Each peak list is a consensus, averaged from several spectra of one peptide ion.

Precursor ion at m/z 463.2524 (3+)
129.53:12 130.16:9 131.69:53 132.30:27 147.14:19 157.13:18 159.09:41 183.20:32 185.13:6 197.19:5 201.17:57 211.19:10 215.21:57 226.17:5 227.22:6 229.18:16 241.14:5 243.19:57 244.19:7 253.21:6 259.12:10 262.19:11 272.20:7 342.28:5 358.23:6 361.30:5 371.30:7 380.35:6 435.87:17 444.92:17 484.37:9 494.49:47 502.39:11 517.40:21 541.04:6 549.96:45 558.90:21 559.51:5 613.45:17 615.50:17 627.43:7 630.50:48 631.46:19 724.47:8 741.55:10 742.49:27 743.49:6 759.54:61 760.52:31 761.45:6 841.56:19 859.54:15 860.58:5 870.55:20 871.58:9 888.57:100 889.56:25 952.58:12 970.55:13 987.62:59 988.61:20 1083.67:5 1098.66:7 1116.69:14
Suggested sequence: SALEVEEIRVDK - 0.99
Intensity explained: 62%
Bond coverage: 10 of 11
Peak labels:
  130.16 y1-17
  131.69 y2^2
  147.14 y1
  159.09 b2
  201.17 b4^2
  262.19 y2
  272.20 b3
  361.30 y3
  444.92 y7^2
  494.49 y8^2
  517.40 y4
  558.90 y9^2
  613.45 y5-17
  615.50 y10^2
  630.50 y5
  631.46 y5 M+1
  741.55 y6-18
  742.49 y6-17
  743.49 y6-17 M+1
  759.54 y6
  760.52 y6 M+1
  870.55 y7-18
  888.57 y7
  889.56 y7 M+1
  970.55 y8-17
  987.62 y8
  988.61 y8 M+1
  1116.69 y9

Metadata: The biological material was derived from Zea mays. The fragmentation method was HCD. Fragment tolerance: 0.5 m/z.